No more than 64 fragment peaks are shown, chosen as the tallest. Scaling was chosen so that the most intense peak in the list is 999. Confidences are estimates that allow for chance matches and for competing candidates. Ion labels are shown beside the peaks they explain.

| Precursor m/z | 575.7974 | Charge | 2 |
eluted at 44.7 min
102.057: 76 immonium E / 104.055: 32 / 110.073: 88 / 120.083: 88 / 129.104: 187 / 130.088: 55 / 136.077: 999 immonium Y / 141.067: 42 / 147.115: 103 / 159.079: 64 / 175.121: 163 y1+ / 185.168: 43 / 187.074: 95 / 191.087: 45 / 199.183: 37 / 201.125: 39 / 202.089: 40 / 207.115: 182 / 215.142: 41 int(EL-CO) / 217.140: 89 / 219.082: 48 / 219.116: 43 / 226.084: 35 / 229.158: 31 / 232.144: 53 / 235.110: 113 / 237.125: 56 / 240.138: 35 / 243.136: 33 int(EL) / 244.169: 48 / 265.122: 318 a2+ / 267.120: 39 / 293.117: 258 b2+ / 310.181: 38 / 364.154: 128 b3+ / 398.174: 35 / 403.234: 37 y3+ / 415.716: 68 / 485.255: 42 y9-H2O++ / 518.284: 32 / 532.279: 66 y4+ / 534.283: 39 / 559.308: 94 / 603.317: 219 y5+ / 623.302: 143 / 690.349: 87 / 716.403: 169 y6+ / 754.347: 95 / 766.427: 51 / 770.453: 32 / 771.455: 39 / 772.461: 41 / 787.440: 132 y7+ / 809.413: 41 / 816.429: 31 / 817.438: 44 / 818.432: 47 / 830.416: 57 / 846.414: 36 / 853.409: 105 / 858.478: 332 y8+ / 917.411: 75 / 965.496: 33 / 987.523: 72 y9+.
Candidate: YEAALAELDR
ID confidence: very high, 99%
Runners-up: none
Mods: none
Mass error: +11.8 ppm
Explained intensity: 51%
Bond coverage: 8 of 9
Likely interfering peptide: AYYMGPM(ox)FR (2+, m/z 576.26): b2+ (235.11), b3+ (398.17), y5+ (623.30), y6+ (754.35), y7+ (917.41)

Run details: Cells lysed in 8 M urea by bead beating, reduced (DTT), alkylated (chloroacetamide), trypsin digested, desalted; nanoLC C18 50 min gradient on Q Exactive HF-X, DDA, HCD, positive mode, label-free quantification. Sample details: material: bacterial cells; medium: meat simulation medium; time: exponential growth phase. Proteolysis was carried out with trypsin. These are HCD spectra acquired on Q Exactive HF-X.